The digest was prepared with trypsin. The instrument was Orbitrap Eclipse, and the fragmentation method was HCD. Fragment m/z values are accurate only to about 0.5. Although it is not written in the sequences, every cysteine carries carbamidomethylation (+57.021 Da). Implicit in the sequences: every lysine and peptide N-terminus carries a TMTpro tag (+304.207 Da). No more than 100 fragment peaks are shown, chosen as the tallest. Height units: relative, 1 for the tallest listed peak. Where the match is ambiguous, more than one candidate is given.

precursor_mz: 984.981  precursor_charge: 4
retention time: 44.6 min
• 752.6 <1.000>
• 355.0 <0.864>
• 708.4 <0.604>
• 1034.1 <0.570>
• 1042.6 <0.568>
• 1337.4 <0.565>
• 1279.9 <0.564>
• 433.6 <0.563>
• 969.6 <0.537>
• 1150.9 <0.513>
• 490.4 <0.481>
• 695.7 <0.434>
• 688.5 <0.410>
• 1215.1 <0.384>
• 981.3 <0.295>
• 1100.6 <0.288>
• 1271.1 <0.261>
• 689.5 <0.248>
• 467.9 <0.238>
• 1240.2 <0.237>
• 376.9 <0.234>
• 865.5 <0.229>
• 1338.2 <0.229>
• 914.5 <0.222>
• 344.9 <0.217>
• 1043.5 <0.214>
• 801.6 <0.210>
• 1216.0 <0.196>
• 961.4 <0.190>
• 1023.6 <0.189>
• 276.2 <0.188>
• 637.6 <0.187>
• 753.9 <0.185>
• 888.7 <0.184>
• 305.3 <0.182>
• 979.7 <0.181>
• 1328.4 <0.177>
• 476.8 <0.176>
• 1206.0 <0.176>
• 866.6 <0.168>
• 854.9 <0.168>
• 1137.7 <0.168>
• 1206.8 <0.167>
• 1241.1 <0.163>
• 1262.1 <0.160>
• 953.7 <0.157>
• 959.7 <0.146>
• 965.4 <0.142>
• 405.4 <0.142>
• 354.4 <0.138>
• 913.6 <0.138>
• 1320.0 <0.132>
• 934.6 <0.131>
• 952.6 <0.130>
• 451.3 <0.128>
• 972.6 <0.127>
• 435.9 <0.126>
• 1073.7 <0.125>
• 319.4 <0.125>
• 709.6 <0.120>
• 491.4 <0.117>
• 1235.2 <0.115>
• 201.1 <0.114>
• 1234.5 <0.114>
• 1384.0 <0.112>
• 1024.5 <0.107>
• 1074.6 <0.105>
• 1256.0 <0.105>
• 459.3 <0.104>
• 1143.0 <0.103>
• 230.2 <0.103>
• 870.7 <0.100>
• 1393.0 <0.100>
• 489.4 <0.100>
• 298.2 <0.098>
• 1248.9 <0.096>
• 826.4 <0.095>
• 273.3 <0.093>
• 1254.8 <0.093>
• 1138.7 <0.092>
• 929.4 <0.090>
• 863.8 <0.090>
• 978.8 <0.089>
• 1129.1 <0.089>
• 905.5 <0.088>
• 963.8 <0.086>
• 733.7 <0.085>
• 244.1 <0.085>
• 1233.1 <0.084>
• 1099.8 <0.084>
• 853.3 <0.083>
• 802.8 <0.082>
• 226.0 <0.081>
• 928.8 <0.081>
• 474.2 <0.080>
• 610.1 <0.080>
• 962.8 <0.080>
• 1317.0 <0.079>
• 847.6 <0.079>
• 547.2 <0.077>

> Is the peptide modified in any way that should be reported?
Yep: oxidation on M3.

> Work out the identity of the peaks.
451.3 (y1); 708.4 (y3); 355.0 (y3^2+); 979.7 (y5); 1099.8 (y15^2+); 490.4 (b2); 637.6 (b3); 752.6 (b4); 865.5 (b5); 952.6 (b6); 1023.6 (b7); 1137.7 (b8); 962.8 (y5-NH3); 405.4 (a1); 491.4 (b2 M+1); 709.6 (y3 M+1); 1024.5 (b7 M+1); 1138.7 (b8 M+1)

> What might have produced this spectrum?
QGM(+15.99)DLSANQDEETDQETFQLEIDRDTRK
Confidence: confident, 99%
Could also be: none

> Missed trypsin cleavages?
Yes, 2: after R24 and R27.

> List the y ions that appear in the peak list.
y1, y3, y5 and y15.

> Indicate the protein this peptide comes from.
Fascin (Fscn1, Q61553), residues 277 to 304.